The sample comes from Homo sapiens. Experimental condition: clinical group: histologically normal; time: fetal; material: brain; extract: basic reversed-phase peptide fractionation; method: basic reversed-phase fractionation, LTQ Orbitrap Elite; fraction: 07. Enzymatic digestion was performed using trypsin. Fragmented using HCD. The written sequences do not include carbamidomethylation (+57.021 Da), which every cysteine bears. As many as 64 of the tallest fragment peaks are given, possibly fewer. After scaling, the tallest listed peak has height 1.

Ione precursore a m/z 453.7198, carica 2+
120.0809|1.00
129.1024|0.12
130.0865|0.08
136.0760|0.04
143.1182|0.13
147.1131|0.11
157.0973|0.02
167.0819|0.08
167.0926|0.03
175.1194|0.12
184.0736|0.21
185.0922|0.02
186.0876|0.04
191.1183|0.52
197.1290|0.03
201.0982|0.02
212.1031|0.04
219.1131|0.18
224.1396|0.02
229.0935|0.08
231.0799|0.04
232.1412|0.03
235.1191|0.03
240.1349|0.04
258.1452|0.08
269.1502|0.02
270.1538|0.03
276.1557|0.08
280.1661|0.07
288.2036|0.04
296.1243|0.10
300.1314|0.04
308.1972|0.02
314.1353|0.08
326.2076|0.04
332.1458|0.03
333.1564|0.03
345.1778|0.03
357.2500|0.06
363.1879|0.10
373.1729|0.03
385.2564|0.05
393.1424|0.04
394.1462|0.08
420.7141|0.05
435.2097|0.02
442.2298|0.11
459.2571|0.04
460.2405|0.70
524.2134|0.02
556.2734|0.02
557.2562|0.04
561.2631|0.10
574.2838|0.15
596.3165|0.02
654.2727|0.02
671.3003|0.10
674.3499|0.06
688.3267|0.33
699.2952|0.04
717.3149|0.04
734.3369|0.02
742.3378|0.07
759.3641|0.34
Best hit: FANNPSQ(deam)K [0.99]
PTMs: deamidation on Q7
Monoisotopic mass: 905.4243 Da
Precursor error: +0.8 ppm
Stretches of unproven order: none
Peaks accounted for:
Imm-F	120.0809
y1-H2O+	129.1024
y1-NH3+	130.0865
y1+	147.1131
int. PS-CO	157.0973
int. PS-H2O	167.0819
int. PS	185.0922
int. AN	186.0876
a2+	191.1183
int. NN-CO	201.0982
int. NP	212.1031
b2+	219.1131
int. NN	229.0935
y2-H2O+	258.1452
y2+	276.1557
int. PSQ(deam)-H2O	296.1243
int. ANN	300.1314
int. PSQ(deam)	314.1353
b3+	333.1564
y3-H2O+	345.1778
y3+	363.1879
y4-H2O+	442.2298
y4+	460.2405
y5-H2O+	556.2734
y5-NH3+	557.2562
y5+	574.2838
y6-NH3+	671.3003
y6+	688.3267
y7-NH3+	742.3378
y7+	759.3641